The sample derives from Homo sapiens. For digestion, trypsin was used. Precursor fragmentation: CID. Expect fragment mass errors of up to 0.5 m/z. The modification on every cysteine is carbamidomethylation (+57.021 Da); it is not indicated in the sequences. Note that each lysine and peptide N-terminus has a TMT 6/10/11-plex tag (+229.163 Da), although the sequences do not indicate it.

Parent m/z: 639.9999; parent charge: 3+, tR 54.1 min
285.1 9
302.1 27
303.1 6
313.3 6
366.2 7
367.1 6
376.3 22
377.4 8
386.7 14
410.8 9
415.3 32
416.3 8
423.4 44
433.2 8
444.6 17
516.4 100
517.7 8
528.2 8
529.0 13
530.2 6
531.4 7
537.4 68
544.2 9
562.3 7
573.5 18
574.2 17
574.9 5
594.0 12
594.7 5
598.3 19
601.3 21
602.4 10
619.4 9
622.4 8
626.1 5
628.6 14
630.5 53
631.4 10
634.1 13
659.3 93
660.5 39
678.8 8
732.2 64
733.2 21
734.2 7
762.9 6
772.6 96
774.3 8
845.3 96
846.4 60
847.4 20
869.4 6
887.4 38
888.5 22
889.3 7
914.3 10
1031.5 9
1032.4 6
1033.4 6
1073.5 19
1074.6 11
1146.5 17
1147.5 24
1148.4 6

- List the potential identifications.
  FHCVGGSVQDPEK
Chance of being right: 95%

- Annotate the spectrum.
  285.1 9 n/a
302.1 27 n/a
303.1 6 n/a
313.3 6 n/a
366.2 7 n/a
367.1 6 n/a
376.3 22 y1
377.4 8 n/a
386.7 14 n/a
410.8 9 n/a
415.3 32 n/a
416.3 8 n/a
423.4 44 y5 2+
433.2 8 n/a
444.6 17 b6 2+
516.4 100 y7 2+
517.7 8 n/a
528.2 8 b8-H2O 2+
529.0 13 n/a
530.2 6 n/a
531.4 7 n/a
537.4 68 b8 2+
544.2 9 n/a
562.3 7 n/a
573.5 18 y9 2+
574.2 17 n/a
574.9 5 n/a
594.0 12 n/a
594.7 5 n/a
598.3 19 n/a
601.3 21 b9 2+
602.4 10 n/a
619.4 9 n/a
622.4 8 n/a
626.1 5 n/a
628.6 14 n/a
630.5 53 n/a
631.4 10 n/a
634.1 13 parent-H2O 3+
659.3 93 b10 2+
660.5 39 n/a
678.8 8 n/a
732.2 64 n/a
733.2 21 n/a
734.2 7 n/a
762.9 6 n/a
772.6 96 n/a
774.3 8 n/a
845.3 96 y5
846.4 60 y5 13C
847.4 20 n/a
869.4 6 b6-H2O
887.4 38 b6
888.5 22 b6 13C
889.3 7 n/a
914.3 10 n/a
1031.5 9 y7
1032.4 6 y7 13C
1033.4 6 n/a
1073.5 19 b8
1074.6 11 b8 13C
1146.5 17 n/a
1147.5 24 n/a
1148.4 6 n/a

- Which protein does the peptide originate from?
  Neuroendocrine convertase 2 (PCSK2, P16519), residues 466 to 478.